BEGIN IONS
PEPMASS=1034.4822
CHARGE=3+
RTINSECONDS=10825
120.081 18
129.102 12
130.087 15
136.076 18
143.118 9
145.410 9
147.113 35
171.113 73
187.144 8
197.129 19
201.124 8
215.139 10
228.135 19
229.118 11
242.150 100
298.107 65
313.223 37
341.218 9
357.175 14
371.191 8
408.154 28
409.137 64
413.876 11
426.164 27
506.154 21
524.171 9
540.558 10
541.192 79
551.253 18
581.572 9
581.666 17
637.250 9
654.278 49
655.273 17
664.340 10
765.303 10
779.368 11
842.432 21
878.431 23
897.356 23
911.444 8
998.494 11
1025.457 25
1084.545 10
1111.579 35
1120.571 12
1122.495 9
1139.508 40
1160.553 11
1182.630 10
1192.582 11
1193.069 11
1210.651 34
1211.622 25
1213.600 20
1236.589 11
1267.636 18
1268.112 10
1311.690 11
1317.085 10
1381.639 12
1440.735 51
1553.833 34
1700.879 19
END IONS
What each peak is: 147.113: y1 +K; 298.107: y2 +C[+47.9847]; 426.164: y3 +Q; 541.192: y4 +D; 654.278: y5 +L; 897.356: y7 +NE; 1025.457: y8 +K; 1139.508: y9 +N; 171.113: b2 +IG; 242.150: b3 +A; 341.218: b4 +V; 1111.579: b10; 1210.651: b11 +V; 1311.690: b12 +T; 1440.735: b13 +E; 1553.833: b14 +L; 1700.879: b15 +F; 129.102: y1-H2O; 130.087: y1-NH3; 408.154: y3-H2O; 409.137: y3-NH3; 524.171: y4-NH3; 637.250: y5-NH3; 765.303: y6-H2O; 842.432: b15-NH3++; 143.118: a2; 313.223: a4; 201.124: internal VT; 228.135: internal LN; 229.118: internal VE; 357.175: internal ELN; 120.081: imm(F)
Interpretation: IGAVEEELNRVTELFM[+15.9949]DNKNELDQC[+47.9847]K (confidence 90%)
Formula: C128H209N35O50S2
Share of listed intensity explained: 71%
Source protein: Kinesin-like protein KIF11 (KIF11, P52732)
Measured neutral mass: 3100.425 Da

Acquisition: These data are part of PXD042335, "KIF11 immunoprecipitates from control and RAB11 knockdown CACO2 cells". Sample source (organism): Homo sapiens. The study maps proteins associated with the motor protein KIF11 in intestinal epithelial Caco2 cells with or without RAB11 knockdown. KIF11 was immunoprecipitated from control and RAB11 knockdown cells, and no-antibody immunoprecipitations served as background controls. Experimental condition: strain: Caco2; material: cell lysate immunoprecipitate; genotype: control; treatment: anti-KIF11 immunoprecipitation. The sample was digested using trypsin. Acquired on Q Exactive HF with HCD.